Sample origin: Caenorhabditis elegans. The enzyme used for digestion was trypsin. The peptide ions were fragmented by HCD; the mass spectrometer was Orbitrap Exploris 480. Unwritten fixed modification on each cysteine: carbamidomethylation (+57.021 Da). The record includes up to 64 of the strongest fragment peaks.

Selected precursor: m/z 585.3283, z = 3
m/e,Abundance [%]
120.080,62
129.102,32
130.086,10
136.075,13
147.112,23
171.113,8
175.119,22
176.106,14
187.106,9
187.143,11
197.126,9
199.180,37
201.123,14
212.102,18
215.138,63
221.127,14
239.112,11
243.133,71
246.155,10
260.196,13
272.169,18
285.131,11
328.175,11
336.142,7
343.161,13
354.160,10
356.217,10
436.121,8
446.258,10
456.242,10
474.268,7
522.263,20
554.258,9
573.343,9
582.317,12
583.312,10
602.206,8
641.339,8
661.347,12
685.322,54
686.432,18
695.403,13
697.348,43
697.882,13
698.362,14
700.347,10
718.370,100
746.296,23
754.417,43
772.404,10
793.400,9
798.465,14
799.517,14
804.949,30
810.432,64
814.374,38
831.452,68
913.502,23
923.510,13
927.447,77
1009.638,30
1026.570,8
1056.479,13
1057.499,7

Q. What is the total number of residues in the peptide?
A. Number of residues: 16.

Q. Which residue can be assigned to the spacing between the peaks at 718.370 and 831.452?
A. A gap of 113.082 fits leucine or isoleucine (L/I), residue mass 113.084.

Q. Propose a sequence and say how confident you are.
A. DIKPENLLIGSQGELK, probability 99%

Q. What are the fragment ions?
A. 129.102 -> y1-H2O, 130.086 -> y1-NH3, 147.112 -> y1, 201.123 -> a2, 260.196 -> y2, 446.258 -> y4, 582.317 -> b11-NH3 2+, 661.347 -> y6, 697.348 -> b6, 718.370 -> y7, 754.417 -> y14-H2O 2+, 793.400 -> b7-NH3, 810.432 -> b7, 831.452 -> y8, 923.510 -> b8

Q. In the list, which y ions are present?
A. y1, y2, y4, y6, y7 and y8.

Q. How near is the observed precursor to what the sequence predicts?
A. That is an error of +0.5 ppm, since the calculated m/z is 585.3280.